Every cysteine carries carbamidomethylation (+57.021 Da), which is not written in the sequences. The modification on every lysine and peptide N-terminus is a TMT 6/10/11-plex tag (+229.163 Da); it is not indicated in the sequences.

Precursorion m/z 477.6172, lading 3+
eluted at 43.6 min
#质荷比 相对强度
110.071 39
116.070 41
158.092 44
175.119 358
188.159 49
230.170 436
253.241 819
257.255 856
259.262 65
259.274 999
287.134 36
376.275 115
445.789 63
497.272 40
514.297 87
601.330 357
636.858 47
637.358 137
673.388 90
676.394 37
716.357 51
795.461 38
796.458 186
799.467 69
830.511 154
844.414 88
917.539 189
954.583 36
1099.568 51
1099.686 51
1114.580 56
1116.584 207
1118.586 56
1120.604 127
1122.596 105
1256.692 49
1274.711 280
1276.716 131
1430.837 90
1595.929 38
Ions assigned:
m/z 175.12: y1 +R
m/z 514.30: y4 +PIE
m/z 601.33: y5 +S
m/z 716.36: y6 +D
m/z 844.41: y7 +Q
m/z 830.51: b3 +KQD
m/z 917.54: b4 +S
m/z 158.09: y1-17
m/z 287.13: y2-17
m/z 497.27: y4-17
m/z 1430.84: prec
m/z 230.17: whole tag
Shortlist: {"KQDSPIER": 0.99}
PTMs: only the fixed ones; Calculated monoisotopic mass: 1429.8295 Da; Precursor error: +0.2 ppm; Bonds covered: 5 of 7; Precursor neutral mass: 1429.830 Da

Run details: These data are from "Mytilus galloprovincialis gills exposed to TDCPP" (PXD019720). Source organism: Mytilus galloprovincialis. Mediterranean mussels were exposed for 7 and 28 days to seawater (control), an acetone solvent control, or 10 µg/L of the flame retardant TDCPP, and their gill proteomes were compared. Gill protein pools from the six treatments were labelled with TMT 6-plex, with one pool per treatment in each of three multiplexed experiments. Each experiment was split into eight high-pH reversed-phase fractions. Sample conditions: run type: fraction series; material: gills; mixed conditions: control, solvent control (acetone) and TDCPP 10 µg/L at 7 and 28 days; extract: high pH reversed-phase peptide fraction; fraction: fraction 4. Peptides were produced with trypsin as the protease. Spectra were acquired on LTQ Orbitrap Elite.